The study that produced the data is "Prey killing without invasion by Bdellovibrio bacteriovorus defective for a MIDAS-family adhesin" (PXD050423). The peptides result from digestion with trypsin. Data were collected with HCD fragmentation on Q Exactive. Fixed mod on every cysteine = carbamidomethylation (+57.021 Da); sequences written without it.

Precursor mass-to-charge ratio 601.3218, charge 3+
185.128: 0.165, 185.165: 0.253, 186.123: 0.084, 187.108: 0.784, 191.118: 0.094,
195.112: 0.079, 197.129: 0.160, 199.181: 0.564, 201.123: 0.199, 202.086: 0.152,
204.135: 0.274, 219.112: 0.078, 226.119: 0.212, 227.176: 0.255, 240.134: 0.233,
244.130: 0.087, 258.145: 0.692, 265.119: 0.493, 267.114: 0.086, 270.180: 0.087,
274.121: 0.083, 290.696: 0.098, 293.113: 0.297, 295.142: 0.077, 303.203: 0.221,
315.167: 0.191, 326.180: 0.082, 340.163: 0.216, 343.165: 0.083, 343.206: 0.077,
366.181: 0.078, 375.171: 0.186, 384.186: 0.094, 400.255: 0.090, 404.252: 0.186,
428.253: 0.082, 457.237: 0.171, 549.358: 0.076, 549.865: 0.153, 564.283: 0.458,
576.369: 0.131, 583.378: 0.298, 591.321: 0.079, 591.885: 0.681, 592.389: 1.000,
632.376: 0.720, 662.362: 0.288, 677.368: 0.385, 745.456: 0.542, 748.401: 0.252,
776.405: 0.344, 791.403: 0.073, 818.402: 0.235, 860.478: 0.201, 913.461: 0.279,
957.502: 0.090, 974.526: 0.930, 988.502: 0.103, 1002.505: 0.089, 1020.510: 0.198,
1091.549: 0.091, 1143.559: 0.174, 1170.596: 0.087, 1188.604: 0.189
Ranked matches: {"SVALSGVPAGNTALCTVGK": "99%"}
Elemental formula: C76H132N22O26S
Calculated monoisotopic mass: 1800.9404 Da
Precursor error: +1.8 ppm
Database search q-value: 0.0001
Peak assignments:
186.123  y2-H2O
187.108  b2
204.135  y2
226.119  int(PAG)
240.134  b3-H2O
244.130  int(SGV)
258.145  b3
303.203  y3
340.163  int(PAGN)
375.171  int(LCT)
404.252  y4
564.283  y5
677.368  y6
748.401  y7
1002.505  y10-H2O
1020.510  y10
1091.549  y11
1170.596  y12-H2O
1188.604  y12